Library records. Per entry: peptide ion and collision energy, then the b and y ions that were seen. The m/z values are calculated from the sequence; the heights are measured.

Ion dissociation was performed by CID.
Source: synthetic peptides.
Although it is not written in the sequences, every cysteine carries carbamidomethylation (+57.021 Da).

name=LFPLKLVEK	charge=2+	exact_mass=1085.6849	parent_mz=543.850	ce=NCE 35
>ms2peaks
Mz 261.160 Int 7 [b2]
Mz 413.773 Int 100 [y7 2+]
Mz 487.308 Int 6 [y8 2+]
Mz 488.308 Int 4 [y4]
Mz 616.403 Int 4 [y5]
Mz 729.487 Int 2 [y6]
Mz 826.540 Int 39 [y7]
Mz 940.587 Int 1 [b8]
$$$$

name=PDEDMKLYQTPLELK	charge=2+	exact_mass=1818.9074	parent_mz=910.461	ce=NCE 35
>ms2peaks
Mz 260.197 Int 4 [y2]
Mz 342.130 Int 10 [b3]
Mz 389.239 Int 9 [y3]
Mz 414.745 Int 1 [y7 2+]
Mz 457.157 Int 36 [b4]
Mz 502.324 Int 11 [y4]
Mz 552.819 Int 5 [y9 2+]
Mz 588.197 Int 30 [b5]
Mz 599.376 Int 71 [y5]
Mz 611.276 Int 6 [b10 2+]
Mz 616.866 Int 8 [y10 2+]
Mz 659.803 Int 3 [b11 2+]
Mz 682.386 Int 31 [y11 2+]
Mz 700.424 Int 48 [y6]
Mz 716.292 Int 41 [b6]
Mz 739.900 Int 6 [y12 2+]
Mz 780.866 Int 12 [b13 2+]
Mz 804.421 Int 69 [y13 2+]
Mz 828.483 Int 35 [y7]
Mz 829.376 Int 59 [b7]
Mz 837.408 Int 6 [b14 2+]
Mz 861.935 Int 10 [y14 2+]
Mz 991.546 Int 100 [y8]
Mz 992.439 Int 78 [b8]
Mz 1104.630 Int 86 [y9]
Mz 1120.498 Int 30 [b9]
Mz 1221.546 Int 55 [b10]
Mz 1232.725 Int 33 [y10]
Mz 1318.598 Int 1 [b11]
Mz 1363.765 Int 29 [y11]
Mz 1431.682 Int 7 [b12]
Mz 1478.792 Int 5 [y12]
Mz 1560.725 Int 19 [b13]
Mz 1607.835 Int 1 [y13]
Mz 1673.809 Int 4 [b14]
$$$$

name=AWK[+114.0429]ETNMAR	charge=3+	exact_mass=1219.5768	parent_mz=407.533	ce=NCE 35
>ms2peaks
Mz 175.119 Int 3 [y1]
Mz 189.102 Int 1 [y3 2+]
Mz 246.156 Int 29 [y2]
Mz 250.634 Int 1 [b3 2+]
Mz 258.124 Int 35 [b2]
Mz 296.647 Int 9 [y5 2+]
Mz 315.156 Int 6 [b4 2+]
Mz 361.169 Int 4 [y6 2+]
Mz 365.680 Int 14 [b5 2+]
Mz 377.197 Int 28 [y3]
Mz 422.701 Int 4 [b6 2+]
Mz 482.237 Int 100 [y7 2+]
Mz 488.221 Int 7 [b7 2+]
Mz 491.239 Int 20 [y4]
Mz 500.262 Int 5 [b3]
Mz 523.740 Int 2 [b8 2+]
Mz 575.277 Int 17 [y8 2+]
Mz 592.287 Int 6 [y5]
Mz 629.304 Int 5 [b4]
Mz 730.352 Int 2 [b5]
Mz 844.395 Int 1 [b6]
$$$$

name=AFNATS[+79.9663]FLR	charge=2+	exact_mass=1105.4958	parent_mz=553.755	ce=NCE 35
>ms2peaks
Mz 175.119 Int 7 [y1]
Mz 219.113 Int 7 [b2]
Mz 288.203 Int 7 [y2]
Mz 333.156 Int 10 [b3]
Mz 352.162 Int 2 [y5 2+]
Mz 387.681 Int 4 [y6 2+]
Mz 404.193 Int 14 [b4]
Mz 435.271 Int 14 [y3]
Mz 444.702 Int 27 [y7 2+]
Mz 505.241 Int 100 [b5]
Mz 518.237 Int 9 [y8 2+]
Mz 602.270 Int 14 [y4]
Mz 672.239 Int 1 [b6]
Mz 703.317 Int 29 [y5]
Mz 774.355 Int 19 [y6]
Mz 819.307 Int 2 [b7]
Mz 888.398 Int 33 [y7]
Mz 932.391 Int 4 [b8]
$$$$

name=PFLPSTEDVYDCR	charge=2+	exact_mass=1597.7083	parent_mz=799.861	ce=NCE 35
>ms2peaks
Mz 245.128 Int 10 [b2]
Mz 335.150 Int 11 [y2]
Mz 358.213 Int 15 [b3]
Mz 450.177 Int 2 [y3]
Mz 613.240 Int 6 [y4]
Mz 621.259 Int 17 [y10 2+]
Mz 643.345 Int 1 [b6]
Mz 677.801 Int 29 [y11 2+]
Mz 712.308 Int 7 [y5]
Mz 772.388 Int 2 [b7]
Mz 827.335 Int 6 [y6]
Mz 887.415 Int 3 [b8]
Mz 956.378 Int 5 [y7]
Mz 986.483 Int 2 [b9]
Mz 1057.426 Int 4 [y8]
Mz 1144.458 Int 5 [y9]
Mz 1149.546 Int 1 [b10]
Mz 1241.510 Int 100 [y10]
Mz 1264.573 Int 9 [b11]
Mz 1354.594 Int 8 [y11]
$$$$

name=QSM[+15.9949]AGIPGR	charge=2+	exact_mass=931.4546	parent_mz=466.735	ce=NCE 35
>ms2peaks
Mz 175.119 Int 2 [y1]
Mz 216.098 Int 2 [b2]
Mz 232.140 Int 2 [y2]
Mz 329.193 Int 100 [y3]
Mz 359.189 Int 3 [y7 2+]
Mz 363.133 Int 2 [b3]
Mz 402.705 Int 3 [y8 2+]
Mz 434.170 Int 7 [b4]
Mz 442.277 Int 5 [y4]
Mz 491.192 Int 1 [b5]
Mz 499.299 Int 13 [y5]
Mz 570.336 Int 8 [y6]
Mz 604.276 Int 11 [b6]
Mz 717.371 Int 4 [y7]
$$$$

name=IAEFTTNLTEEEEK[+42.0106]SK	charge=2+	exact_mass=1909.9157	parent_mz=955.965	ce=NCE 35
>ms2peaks
Mz 314.171 Int 3 [b3]
Mz 404.250 Int 10 [y3]
Mz 461.239 Int 5 [b4]
Mz 533.293 Int 13 [y4]
Mz 562.287 Int 3 [b5]
Mz 662.336 Int 18 [y5]
Mz 663.335 Int 5 [b6]
Mz 725.849 Int 2 [y12 2+]
Mz 777.378 Int 9 [b7]
Mz 791.378 Int 32 [y6]
Mz 799.383 Int 13 [y13 2+]
Mz 863.905 Int 15 [y14 2+]
Mz 882.912 Int 1 [b15 2+]
Mz 890.462 Int 27 [b8]
Mz 899.423 Int 3 [y15 2+]
Mz 920.421 Int 37 [y7]
Mz 991.509 Int 6 [b9]
Mz 1021.468 Int 100 [y8]
Mz 1120.552 Int 7 [b10]
Mz 1134.552 Int 38 [y9]
Mz 1248.595 Int 42 [y10]
Mz 1249.595 Int 19 [b11]
Mz 1349.643 Int 41 [y11]
Mz 1378.637 Int 9 [b12]
Mz 1450.691 Int 31 [y12]
Mz 1507.680 Int 7 [b13]
Mz 1597.759 Int 11 [y13]
Mz 1677.785 Int 9 [b14]
Mz 1726.802 Int 2 [y14]
Mz 1764.817 Int 3 [b15]
$$$$

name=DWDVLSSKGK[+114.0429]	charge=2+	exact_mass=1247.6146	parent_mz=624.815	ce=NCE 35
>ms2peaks
Mz 261.156 Int 14 [y1]
Mz 302.114 Int 22 [b2]
Mz 310.672 Int 6 [y5 2+]
Mz 318.177 Int 25 [y2]
Mz 417.140 Int 67 [b3]
Mz 446.272 Int 26 [y3]
Mz 466.230 Int 2 [b8 2+]
Mz 474.261 Int 5 [y8 2+]
Mz 494.740 Int 6 [b9 2+]
Mz 516.209 Int 57 [b4]
Mz 533.304 Int 47 [y4]
Mz 567.301 Int 61 [y9 2+]
Mz 620.336 Int 8 [y5]
Mz 629.293 Int 2 [b5]
Mz 716.325 Int 18 [b6]
Mz 733.420 Int 100 [y6]
Mz 803.357 Int 6 [b7]
Mz 832.489 Int 20 [y7]
Mz 931.452 Int 4 [b8]
Mz 947.516 Int 28 [y8]
Mz 988.473 Int 12 [b9]
$$$$

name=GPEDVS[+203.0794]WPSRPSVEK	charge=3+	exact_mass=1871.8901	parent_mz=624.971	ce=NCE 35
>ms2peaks
Mz 284.124 Int 7 [b3]
Mz 399.151 Int 13 [b4]
Mz 450.251 Int 7 [y8 2+]
Mz 462.256 Int 1 [y4]
Mz 498.219 Int 23 [b5]
Mz 543.291 Int 23 [y9 2+]
Mz 559.309 Int 5 [y5]
Mz 688.346 Int 100 [y10 2+]
Mz 715.410 Int 4 [y6]
Mz 737.880 Int 37 [y11 2+]
Mz 749.844 Int 15 [b12 2+]
Mz 788.331 Int 2 [b6]
Mz 795.394 Int 72 [y12 2+]
Mz 802.442 Int 2 [y7]
Mz 859.915 Int 45 [y13 2+]
Mz 863.900 Int 1 [b14 2+]
Mz 899.495 Int 4 [y8]
$$$$